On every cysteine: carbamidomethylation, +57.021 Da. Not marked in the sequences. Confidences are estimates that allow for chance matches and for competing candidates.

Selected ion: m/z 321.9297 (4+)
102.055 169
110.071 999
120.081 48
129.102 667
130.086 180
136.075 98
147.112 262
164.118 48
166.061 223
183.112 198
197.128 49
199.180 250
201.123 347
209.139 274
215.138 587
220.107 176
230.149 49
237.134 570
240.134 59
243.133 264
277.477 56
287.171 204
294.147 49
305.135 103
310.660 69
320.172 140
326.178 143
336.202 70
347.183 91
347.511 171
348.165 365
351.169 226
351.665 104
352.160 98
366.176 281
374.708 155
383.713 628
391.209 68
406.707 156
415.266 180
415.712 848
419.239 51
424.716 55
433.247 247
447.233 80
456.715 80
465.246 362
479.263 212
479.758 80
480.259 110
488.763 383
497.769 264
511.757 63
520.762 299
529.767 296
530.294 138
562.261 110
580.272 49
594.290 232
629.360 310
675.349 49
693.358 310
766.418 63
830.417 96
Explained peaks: y1 (147.11), y2 (294.15), y3 (351.17), y4 (479.26), y4²⁺ (240.13), y5 (594.29), y6 (693.36), y6²⁺ (347.18), y7 (830.42), y7²⁺ (415.71), y7³⁺ (277.48), y8²⁺ (465.25), y9²⁺ (529.77), y10³⁺ (391.21), y1-H2O (129.10), y1-NH3 (130.09), y2-CH4SO (230.15), y3-CH4SO (287.17), y4-CH4SO (415.27), y5-CH4SO (530.29), y6-CH4SO (629.36), y6-H2O (675.35), y7-CH4SO (766.42), y7-CH4SO²⁺ (383.71), y7-H2O²⁺ (406.71), y8-CH4SO²⁺ (433.25), y9-CH4SO²⁺ (497.77), y9-H2O²⁺ (520.76), a2 (199.18), internal VHV (336.20), internal EVH-H2O (348.17), internal HVD (352.16), internal EVH (366.18), internal HVDK (480.26), immonium E (102.06), immonium H (110.07)
Likeliest peptide: ILEVHVDKGM[Oxidation]K, probability 99%
Modified residues: oxidation on M10; Molecular formula: C56H97N15O17S; Explained intensity: 65%; From protein: DnaJ homolog subfamily A member 2 (DNAJA2, O60884); Residues: 216-226; Measured neutral mass: 1283.690 Da

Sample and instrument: The sample was sourced from Homo sapiens. Conditions of this sample: method: strong cation exchange fractionation; extract: strong cation exchange peptide fraction; fraction: SCX fraction X. enzyme=trypsin. Acquired with HCD fragmentation.